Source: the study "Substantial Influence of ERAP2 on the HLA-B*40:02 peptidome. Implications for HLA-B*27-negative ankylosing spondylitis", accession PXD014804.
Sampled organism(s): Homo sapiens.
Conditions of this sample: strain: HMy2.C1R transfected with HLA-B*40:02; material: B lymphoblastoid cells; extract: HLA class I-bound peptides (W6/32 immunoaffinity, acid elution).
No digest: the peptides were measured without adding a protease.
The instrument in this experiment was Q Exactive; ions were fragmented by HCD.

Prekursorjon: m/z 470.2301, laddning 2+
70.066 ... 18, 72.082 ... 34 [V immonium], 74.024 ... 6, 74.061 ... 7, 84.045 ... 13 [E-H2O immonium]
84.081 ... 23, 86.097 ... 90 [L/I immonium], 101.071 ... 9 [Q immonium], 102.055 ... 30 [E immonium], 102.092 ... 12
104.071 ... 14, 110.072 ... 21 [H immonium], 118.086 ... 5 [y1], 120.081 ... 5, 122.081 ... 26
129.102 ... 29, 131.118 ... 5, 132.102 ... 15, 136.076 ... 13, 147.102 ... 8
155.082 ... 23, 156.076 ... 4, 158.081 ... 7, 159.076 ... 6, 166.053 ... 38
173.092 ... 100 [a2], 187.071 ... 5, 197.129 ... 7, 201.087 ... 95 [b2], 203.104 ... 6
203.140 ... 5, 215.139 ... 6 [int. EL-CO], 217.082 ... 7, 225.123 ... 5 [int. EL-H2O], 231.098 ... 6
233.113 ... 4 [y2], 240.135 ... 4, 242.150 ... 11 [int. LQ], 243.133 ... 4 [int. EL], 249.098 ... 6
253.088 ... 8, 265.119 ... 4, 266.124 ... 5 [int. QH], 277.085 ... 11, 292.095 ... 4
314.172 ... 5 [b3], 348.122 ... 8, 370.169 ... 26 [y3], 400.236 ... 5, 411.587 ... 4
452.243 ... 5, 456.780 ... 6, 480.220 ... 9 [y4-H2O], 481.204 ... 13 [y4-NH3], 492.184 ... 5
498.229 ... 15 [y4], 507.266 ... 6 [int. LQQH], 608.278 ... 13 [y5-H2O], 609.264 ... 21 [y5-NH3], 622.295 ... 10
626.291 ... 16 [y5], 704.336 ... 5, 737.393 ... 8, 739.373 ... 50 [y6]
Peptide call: AELQQHDV
Probability: 0.99
Modifications: none; Elemental formula: C39H62N12O15; Monoisotopic mass: 938.4458 Da; Precursor error: -0.1 ppm; Share of listed intensity explained: 61%; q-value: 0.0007; Protein match: Fatty acid synthase (FASN, P49327); Observed mass: 938.446 Da; Residues whose order the peaks leave open: A1-E2